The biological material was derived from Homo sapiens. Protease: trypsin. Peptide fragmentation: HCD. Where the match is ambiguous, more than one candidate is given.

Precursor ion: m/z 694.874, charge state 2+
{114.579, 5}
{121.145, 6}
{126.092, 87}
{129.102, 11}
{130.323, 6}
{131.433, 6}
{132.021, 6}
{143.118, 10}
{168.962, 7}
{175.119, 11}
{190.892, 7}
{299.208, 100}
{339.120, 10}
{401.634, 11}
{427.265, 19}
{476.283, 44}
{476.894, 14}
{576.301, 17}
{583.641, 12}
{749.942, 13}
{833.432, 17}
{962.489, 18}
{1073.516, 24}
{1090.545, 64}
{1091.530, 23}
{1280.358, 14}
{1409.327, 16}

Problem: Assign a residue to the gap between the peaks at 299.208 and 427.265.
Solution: A gap of 128.057 fits glutamine (Q), residue mass 128.059.

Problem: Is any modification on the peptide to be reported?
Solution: Yes. What should be reported: acetylation on the N-terminus.

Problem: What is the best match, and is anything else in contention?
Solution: [+42.0106]-KKQEEEVSTLR [very likely]

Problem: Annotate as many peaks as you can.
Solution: 143.12 a1, 175.12 y1, 299.21 b2, 427.27 b3, 476.28 y4, 833.43 y7, 962.49 y8, 1073.52 y9-17, 1090.55 y9